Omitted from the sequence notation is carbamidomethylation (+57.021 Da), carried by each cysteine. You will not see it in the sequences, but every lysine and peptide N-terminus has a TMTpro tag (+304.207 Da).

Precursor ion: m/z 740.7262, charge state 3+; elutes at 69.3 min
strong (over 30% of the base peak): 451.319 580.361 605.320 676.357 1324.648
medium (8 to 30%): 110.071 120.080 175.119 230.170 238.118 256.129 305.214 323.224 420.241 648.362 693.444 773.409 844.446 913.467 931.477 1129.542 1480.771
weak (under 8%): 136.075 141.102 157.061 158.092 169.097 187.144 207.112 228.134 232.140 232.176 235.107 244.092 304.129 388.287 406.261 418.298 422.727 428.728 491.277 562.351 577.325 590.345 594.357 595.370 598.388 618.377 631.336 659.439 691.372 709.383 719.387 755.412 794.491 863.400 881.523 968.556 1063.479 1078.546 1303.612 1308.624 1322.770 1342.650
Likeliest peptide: DANAPASFSSSSTLEK
Conf.: firm
Precursor mass error: +0.0 ppm
Intensity explained: 62%
Backbone bonds with an ion: 14 of 15
Source protein: PRKC apoptosis WT1 regulator protein (Pawr, Q925B0)
Residues: 248-263
Organism: Mus musculus
Residues the ladder does not order: none
Peak labels: b4 (676.36), b3 (605.32), y1 (451.32), y2 (580.36), b7-H2O (913.47), immonium F (120.08), internal PAS-H2O (238.12), tag ion (305.21), b6 (844.45), y3 (693.44), a4 (648.36), b7 (931.48), b5 (773.41), b1 (420.24), internal PAS (256.13), y4 (794.49), internal SF-CO (207.11), b2 (491.28), y2-H2O (562.35), internal AP (169.10), y5 (881.52), internal SF (235.11), internal AP-CO (141.10), b8 (1078.55), a3 (577.33), y6 (968.56)

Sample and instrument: Sampled organism(s): Mus musculus. Experimental condition: material: chondrocytes; extract: total protein (unenriched); fraction: 11. Digested with trypsin. Data acquired on Orbitrap Fusion Lumos.